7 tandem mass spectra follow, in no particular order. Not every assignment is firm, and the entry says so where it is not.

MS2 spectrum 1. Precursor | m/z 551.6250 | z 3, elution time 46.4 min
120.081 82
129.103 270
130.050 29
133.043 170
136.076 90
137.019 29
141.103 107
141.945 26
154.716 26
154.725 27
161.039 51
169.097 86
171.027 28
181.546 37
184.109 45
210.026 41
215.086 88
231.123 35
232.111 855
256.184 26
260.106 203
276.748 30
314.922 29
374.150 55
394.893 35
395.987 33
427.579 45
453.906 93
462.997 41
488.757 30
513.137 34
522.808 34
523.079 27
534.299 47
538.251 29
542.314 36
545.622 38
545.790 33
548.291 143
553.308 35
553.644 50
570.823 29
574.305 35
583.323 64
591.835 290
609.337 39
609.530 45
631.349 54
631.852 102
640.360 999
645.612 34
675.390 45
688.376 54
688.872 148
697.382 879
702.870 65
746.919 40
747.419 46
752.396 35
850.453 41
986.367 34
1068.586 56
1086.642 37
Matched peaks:
mz,ion
675.390,y6
591.835,y11²⁺
640.360,y12²⁺
697.382,y13²⁺
746.919,y14²⁺
260.106,b2
374.150,b3
1068.586,y10-NH3
534.299,y10-H2O²⁺
583.323,y11-NH3²⁺
631.349,y12-H2O²⁺
631.852,y12-NH3²⁺
688.376,y13-H2O²⁺
688.872,y13-NH3²⁺
133.043,a1
232.111,a2
545.622,precursor-H2O³⁺
747.419,y14²⁺ isotope
Peptide call: C[Carbamidomethyl]VNPPPLAERRVSAS
Certainty: good
Close rivals: none in contention

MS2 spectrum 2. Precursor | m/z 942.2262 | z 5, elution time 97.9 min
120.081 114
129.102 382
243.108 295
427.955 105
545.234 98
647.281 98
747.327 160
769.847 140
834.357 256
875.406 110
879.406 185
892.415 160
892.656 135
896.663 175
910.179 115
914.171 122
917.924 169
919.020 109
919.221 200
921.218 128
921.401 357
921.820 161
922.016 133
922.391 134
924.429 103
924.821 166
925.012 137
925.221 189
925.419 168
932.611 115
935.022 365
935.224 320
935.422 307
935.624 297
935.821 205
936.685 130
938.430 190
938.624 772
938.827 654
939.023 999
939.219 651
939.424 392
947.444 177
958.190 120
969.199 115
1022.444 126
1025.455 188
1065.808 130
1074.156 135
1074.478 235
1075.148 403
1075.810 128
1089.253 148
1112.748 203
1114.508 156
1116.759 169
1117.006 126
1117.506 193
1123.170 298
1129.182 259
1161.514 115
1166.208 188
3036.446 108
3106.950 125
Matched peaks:
mz,ion
243.108,y2
545.234,y5
747.327,y7
834.357,y8
921.401,y9
1022.444,y10
1117.006,y20²⁺
1114.508,b18²⁺
1074.156,b26³⁺
1123.170,b27³⁺
938.430,precursor-NH3⁵⁺
120.081,F immonium
938.624,precursor-NH3⁵⁺ isotope
938.827,precursor-NH3⁵⁺ 2nd isotope
939.023,precursor-NH3⁵⁺ 3rd isotope
1117.506,y20²⁺ isotope
Peptide call: DAEMRKMEEEMSKFRSELMNRESNNFFKSTTSSTTSSQHS with an M+2 precursor
Certainty: tentative
Close rivals: DAEMRKMEEEMSKFRSELMN[Deamidated]RESNNFFKSTTSSTTSSQHS with an M+1 precursor (speculative); DAEMRKMEEEMSKFRSELMNRESNN[Deamidated]FFKSTTSSTTSSQHS with an M+1 precursor (speculative); DAEMRKMEEEMSKFRSELMNRESN[Deamidated]NFFKSTTSSTTSSQHS with an M+1 precursor (speculative)
The 1 Da shift has two readings: isotope or deamidation.

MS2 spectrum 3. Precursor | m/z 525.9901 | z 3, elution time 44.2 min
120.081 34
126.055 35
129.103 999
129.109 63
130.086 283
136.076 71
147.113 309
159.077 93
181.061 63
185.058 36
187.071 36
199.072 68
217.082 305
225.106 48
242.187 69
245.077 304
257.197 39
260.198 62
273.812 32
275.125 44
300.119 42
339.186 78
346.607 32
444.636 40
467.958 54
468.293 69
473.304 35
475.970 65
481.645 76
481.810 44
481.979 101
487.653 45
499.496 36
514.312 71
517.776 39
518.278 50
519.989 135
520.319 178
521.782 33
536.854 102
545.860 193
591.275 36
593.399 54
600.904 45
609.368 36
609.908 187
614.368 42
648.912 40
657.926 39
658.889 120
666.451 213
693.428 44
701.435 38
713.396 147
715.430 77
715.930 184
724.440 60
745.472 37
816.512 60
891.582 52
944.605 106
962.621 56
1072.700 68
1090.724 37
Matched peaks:
mz,ion
147.113,y1
260.198,y2
891.582,y7
962.621,y8
481.810,y8²⁺
1090.724,y9
545.860,y9²⁺
609.908,y10²⁺
666.451,y11²⁺
444.636,y11³⁺
487.653,y12³⁺
245.077,b2
658.889,b11²⁺
715.430,b12²⁺
129.103,y1-H2O
130.086,y1-NH3
242.187,y2-H2O
473.304,y8-NH3²⁺
614.368,b10-H2O²⁺
217.082,a2
519.989,precursor-H2O³⁺
520.319,precursor-NH3³⁺
257.197,int(KK)
136.076,Y immonium
Peptide call: DELKKAYRKLALK
Certainty: good
Close rivals: DEIKKAYRKLALK (speculative)
The I/L forms fit the peaks equally well.

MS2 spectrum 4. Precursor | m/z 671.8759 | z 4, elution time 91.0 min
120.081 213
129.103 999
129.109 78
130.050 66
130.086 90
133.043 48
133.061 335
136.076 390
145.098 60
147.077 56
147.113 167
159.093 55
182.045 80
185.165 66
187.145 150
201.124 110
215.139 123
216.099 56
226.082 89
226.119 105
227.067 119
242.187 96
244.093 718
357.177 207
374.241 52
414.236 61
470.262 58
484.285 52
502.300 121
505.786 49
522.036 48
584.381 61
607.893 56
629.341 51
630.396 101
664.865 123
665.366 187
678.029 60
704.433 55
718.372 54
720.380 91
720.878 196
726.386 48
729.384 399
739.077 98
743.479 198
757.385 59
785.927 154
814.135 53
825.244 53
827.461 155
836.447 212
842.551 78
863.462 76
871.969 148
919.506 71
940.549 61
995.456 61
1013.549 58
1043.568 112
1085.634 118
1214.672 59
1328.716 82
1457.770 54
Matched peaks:
mz,ion
147.113,y1
374.241,y3
502.300,y4
630.396,y5
743.479,y6
842.551,y7
1085.634,y9
1214.672,y10
1328.716,y11
664.865,y11²⁺
1457.770,y12
729.384,y12²⁺
785.927,y13²⁺
836.447,y14²⁺
871.969,y15²⁺
244.093,b2
357.177,b3
470.262,b4
827.461,b7
414.236,b7²⁺
940.549,b8
129.103,y1-H2O
130.086,y1-NH3
484.285,y4-H2O
720.380,y12-H2O²⁺
720.878,y12-NH3²⁺
863.462,y15-NH3²⁺
919.506,y16-H2O²⁺
226.082,b2-H2O
227.067,b2-NH3
726.386,b13-NH3²⁺
216.099,a2
187.145,int(TL-CO)
215.139,int(TL)
242.187,int(LK)
665.366,y11²⁺ isotope
Peptide call: DQLLKTQLATLENENEVLKQQVK with an M+2 precursor
Certainty: firm
Close rivals: none in contention

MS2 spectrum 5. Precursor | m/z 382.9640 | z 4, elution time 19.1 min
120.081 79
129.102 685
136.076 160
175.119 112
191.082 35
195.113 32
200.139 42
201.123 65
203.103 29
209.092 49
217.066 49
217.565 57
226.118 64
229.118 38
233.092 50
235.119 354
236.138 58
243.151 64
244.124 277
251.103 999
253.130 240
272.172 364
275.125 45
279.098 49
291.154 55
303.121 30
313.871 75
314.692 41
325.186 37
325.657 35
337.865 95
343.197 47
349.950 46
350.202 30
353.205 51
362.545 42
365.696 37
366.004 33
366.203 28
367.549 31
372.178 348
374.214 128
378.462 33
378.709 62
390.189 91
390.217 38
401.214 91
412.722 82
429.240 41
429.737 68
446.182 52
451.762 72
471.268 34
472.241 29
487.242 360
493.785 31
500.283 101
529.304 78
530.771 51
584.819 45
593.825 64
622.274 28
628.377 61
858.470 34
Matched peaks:
mz,ion
175.119,y1
272.172,y2
401.214,y3
500.283,y4
628.377,y5
314.692,y5²⁺
858.470,y7
429.737,y7²⁺
493.785,y8²⁺
529.304,y9²⁺
353.205,y9³⁺
593.825,y10²⁺
429.240,y11³⁺
343.197,b3
472.241,b4
584.819,y10-H2O²⁺
226.118,b2-H2O
325.186,b3-H2O
378.462,precursor-H2O⁴⁺
378.709,precursor-NH3⁴⁺
Peptide call: DKVEAKTEKVEPR
Certainty: firm
Close rivals: none in contention

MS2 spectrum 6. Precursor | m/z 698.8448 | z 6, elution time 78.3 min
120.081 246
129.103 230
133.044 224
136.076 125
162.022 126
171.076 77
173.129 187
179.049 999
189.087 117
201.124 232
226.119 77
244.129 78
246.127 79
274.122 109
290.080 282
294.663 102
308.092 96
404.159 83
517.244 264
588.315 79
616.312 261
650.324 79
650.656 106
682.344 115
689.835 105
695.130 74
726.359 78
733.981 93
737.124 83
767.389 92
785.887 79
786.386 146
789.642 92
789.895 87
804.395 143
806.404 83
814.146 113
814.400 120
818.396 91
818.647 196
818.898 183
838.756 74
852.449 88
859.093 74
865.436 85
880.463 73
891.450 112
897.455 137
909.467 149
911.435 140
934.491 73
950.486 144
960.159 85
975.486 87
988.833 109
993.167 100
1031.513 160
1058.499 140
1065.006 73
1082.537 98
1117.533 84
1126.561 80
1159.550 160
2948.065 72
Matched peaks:
mz,ion
179.049,y1
308.092,y2
911.435,y8
1058.499,y9
1159.550,y10
244.129,b2
404.159,b3
517.244,b4
616.312,b5
804.395,b7
785.887,b15²⁺
814.400,b16²⁺
290.080,y2-H2O
1065.006,y18-H2O²⁺
226.119,b2-H2O
786.386,b7-H2O
588.315,a5
171.076,int(TS-H2O)
173.129,int(VT-CO)
189.087,int(TS)
201.124,int(VT)
246.127,int(C[Carbamidomethyl]L-CO)
274.122,int(C[Carbamidomethyl]L)
120.081,F immonium
133.044,C(cam) immonium
136.076,Y immonium
Peptide call: DKC[Carbamidomethyl]LVTSLDTATAGHGRRTQHNVSKMYTFSKIFGAEC[Carbamidomethyl] with an M+1 precursor
Certainty: good
Close rivals: none in contention

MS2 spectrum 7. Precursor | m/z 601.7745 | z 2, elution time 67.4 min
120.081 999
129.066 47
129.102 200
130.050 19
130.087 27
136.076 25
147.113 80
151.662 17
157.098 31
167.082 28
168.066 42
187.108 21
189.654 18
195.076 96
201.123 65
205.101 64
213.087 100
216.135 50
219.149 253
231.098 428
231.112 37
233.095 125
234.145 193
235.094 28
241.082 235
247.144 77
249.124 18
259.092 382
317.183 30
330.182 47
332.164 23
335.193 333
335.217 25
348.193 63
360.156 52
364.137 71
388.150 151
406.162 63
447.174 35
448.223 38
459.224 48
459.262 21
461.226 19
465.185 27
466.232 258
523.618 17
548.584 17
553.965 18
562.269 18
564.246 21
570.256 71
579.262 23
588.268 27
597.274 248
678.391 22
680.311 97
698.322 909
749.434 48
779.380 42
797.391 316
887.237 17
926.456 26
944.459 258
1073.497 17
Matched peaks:
mz,ion
147.113,y1
234.145,y2
335.193,y3
466.232,y4
597.274,y5
698.322,y6
797.391,y7
944.459,y8
1073.497,y9
259.092,b2
406.162,b3
129.102,y1-H2O
130.087,y1-NH3
216.135,y2-H2O
317.183,y3-H2O
448.223,y4-H2O
579.262,y5-H2O
680.311,y6-H2O
779.380,y7-H2O
926.456,y8-H2O
241.082,b2-H2O
388.150,b3-H2O
588.268,b5-H2O
231.098,a2
201.123,int(VT)
205.101,int(TM-CO)
219.149,int(FV-CO)
233.095,int(TM)
247.144,int(FV)
330.182,int(FVT-H2O)
332.164,int(VTM)
348.193,int(FVT)
364.137,int(TMM)
465.185,int(TMMT)
120.081,F immonium
Peptide call: EEFVTMMTSK
Certainty: firm
Close rivals: none in contention

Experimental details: The sample originates from Trichoplusia ni. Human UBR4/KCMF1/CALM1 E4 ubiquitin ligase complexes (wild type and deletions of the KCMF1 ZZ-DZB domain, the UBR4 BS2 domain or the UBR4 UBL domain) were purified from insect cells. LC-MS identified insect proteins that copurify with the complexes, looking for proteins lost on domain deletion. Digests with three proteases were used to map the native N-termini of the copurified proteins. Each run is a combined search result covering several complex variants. Sample conditions: strain: High Five cells; material: purified recombinant human UBR4/KCMF1/CALM1 complex with copurified insect proteins; extract: HisTrap affinity and size-exclusion purification. Peptides were produced with Asp-N as the protease. MS instrument: Orbitrap Exploris 480 | fragmentation: HCD.